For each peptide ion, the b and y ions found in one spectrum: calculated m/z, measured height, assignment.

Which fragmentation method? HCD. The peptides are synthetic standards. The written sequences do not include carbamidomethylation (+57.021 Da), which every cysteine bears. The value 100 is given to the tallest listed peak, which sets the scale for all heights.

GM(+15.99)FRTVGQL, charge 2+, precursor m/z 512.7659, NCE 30
132.102 48 = y1+
205.064 28 = b2+
260.160 11 = y2+
317.182 10 = y3+
354.679 12 = b6++
383.189 7 = b7++
447.219 16 = b8++
508.234 7 = b4+
609.281 13 = b5+
673.399 10 = y6+
708.350 100 = b6+
765.371 60 = b7+
820.468 41 = y7+
893.430 72 = b8+

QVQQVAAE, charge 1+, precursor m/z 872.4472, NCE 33
228.134 36 = b2+
356.193 100 = b3+
484.251 44 = b4+
583.320 17 = b5+
654.357 10 = b6+

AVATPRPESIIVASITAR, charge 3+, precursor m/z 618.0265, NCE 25
171.113 24 = b2+
175.119 2 = y1+
242.150 6 = b3+
246.156 3 = y2+
343.198 5 = b4+
347.204 9 = y3+
359.216 6 = y7++
415.758 4 = y8++
455.243 2 = b9++
460.288 10 = y4+
511.785 14 = b10++
547.320 47 = y5+
568.327 23 = b11++
617.861 12 = b12++
618.357 83 = y6+
653.380 5 = b13++
717.425 44 = y7+
755.441 33 = y14++
805.965 20 = y15++
830.509 13 = y8+
841.483 100 = y16++
909.479 9 = b9+
1022.563 42 = b10+
1135.647 24 = b11+
1234.715 2 = b12+

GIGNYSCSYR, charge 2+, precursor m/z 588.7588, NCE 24
171.113 38 = b2+
175.119 6 = y1+
228.134 10 = b3+
338.182 5 = y2+
342.177 11 = b4+
418.174 10 = y6++
425.214 12 = y3+
475.195 6 = y7++
503.706 24 = y8++
505.241 11 = b5+
560.248 6 = y9++
585.245 28 = y4+
592.273 2 = b6+
672.277 93 = y5+
835.340 49 = y6+
949.383 15 = y7+
1006.405 100 = y8+

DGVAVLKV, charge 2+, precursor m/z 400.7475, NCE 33
118.086 7 = y1+
173.056 31 = b2+
246.181 100 = y2+
272.124 39 = b3+
343.161 19 = b4+
359.265 48 = y3+
442.230 3 = b5+
458.334 19 = y4+
529.371 57 = y5+
628.439 2 = y6+
685.461 1 = y7+

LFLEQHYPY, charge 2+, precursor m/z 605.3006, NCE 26
182.081 4 = y1+
261.160 100 = b2+
279.134 78 = y2+
374.244 12 = b3+
442.197 12 = y3+
466.237 7 = b7++
475.224 24 = y7++
503.286 5 = b4+
514.764 4 = b8++
548.759 16 = y8++
579.256 12 = y4+
631.345 2 = b5+
707.315 14 = y5+
768.404 13 = b6+
836.357 33 = y6+
931.467 44 = b7+
949.441 88 = y7+
1096.510 19 = y8+

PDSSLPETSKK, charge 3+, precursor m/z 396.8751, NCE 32
147.113 77 = y1+
213.087 85 = b2+
275.208 43 = y2+
300.119 61 = b3+
345.195 100 = y6++
362.240 52 = y3+
387.151 81 = b4+
463.287 88 = y4+
500.235 46 = b5+
592.330 79 = y5+
689.383 85 = y6+

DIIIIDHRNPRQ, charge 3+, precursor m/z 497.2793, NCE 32
147.076 1 = y1+
229.118 15 = b2+
342.202 5 = b3+
400.230 2 = y3+
404.220 59 = y6++
461.734 5 = y7++
514.273 2 = y4+
518.276 28 = y8++
574.818 65 = y9++
631.360 100 = y10++

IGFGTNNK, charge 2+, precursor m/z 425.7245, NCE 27
147.113 3 = y1+
171.113 19 = b2+
261.156 3 = y2+
318.181 1 = b3+
340.672 12 = y6++
375.203 5 = b4+
476.246 7 = y4+
533.268 38 = y5+
680.336 37 = y6+
737.358 100 = y7+

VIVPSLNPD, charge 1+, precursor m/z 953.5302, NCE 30
213.160 35 = b2+
231.098 57 = y2+
312.228 18 = b3+
345.140 27 = y3+
609.397 8 = b6+
642.309 100 = y6+
723.440 17 = b7+
741.378 18 = y7+

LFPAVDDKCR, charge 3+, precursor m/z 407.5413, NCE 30
175.119 10 = y1+
232.126 4 = y3++
261.160 15 = b2+
289.639 30 = y4++
335.150 16 = y2+
347.153 12 = y5++
396.687 26 = y6++
432.206 43 = y7++
463.245 37 = y3+
480.732 100 = y8++
578.271 35 = y4+
693.298 74 = y5+
792.367 79 = y6+
863.404 69 = y7+